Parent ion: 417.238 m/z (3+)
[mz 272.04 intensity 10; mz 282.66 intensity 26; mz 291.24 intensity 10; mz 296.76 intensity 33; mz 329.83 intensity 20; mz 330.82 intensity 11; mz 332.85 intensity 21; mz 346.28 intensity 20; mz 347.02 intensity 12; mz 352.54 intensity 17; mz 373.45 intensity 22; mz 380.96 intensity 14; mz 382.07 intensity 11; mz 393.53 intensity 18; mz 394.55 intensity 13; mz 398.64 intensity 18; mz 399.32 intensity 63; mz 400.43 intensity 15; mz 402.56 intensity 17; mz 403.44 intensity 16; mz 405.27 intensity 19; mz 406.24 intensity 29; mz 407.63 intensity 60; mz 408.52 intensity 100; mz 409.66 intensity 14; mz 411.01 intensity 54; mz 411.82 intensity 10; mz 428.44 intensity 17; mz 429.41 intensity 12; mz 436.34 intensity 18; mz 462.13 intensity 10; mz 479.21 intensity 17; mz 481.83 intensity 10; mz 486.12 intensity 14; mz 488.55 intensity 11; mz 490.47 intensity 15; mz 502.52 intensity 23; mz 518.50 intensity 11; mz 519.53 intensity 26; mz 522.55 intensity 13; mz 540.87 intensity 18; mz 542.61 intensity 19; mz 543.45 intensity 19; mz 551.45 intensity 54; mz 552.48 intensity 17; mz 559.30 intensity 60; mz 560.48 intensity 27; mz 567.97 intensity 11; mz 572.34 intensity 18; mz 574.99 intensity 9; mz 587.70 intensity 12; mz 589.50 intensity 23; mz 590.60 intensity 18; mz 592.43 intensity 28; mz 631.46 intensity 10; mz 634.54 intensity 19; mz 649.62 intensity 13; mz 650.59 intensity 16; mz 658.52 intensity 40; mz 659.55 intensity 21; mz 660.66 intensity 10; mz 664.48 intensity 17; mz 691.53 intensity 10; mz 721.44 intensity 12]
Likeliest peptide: HGHFIVWVVR
Posterior probability: 85%
Modifications: none
Elemental formula: C61H88N18O11
Cleavages seen: 4 of 9
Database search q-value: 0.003
Peaks accounted for: 296.76 (b5++), 329.83 (y5++), 346.28 (b6++), 373.45 (y3), 479.21 (b4), 559.30 (y4), 560.48 (y4 iso1), 592.43 (b5), 658.52 (y5), 659.55 (y5 iso1), 691.53 (b6)

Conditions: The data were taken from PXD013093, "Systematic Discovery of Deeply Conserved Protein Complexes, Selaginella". This one is from Selaginella moellendorffii. Native extract in Tris/NaCl/NP40 buffer; SEC or triple-column ion exchange (PolyWax, PolyWax, PolyCAT) HPLC fractionation; SP3 or ultrafiltration buffer exchange, reduction/alkylation, trypsin digest, C18 desalting; 75 min data-dependent LC-MS/MS on Orbitrap Fusion/Lumos. Experimental condition: run type: fraction series; material: green tissue; extract: native protein extract, size exclusion chromatography; fraction: SEC fraction 26. The protease used was trypsin. The instrument was Orbitrap Fusion Lumos. Fragments were measured at unit resolution, so match them within 0.5 m/z.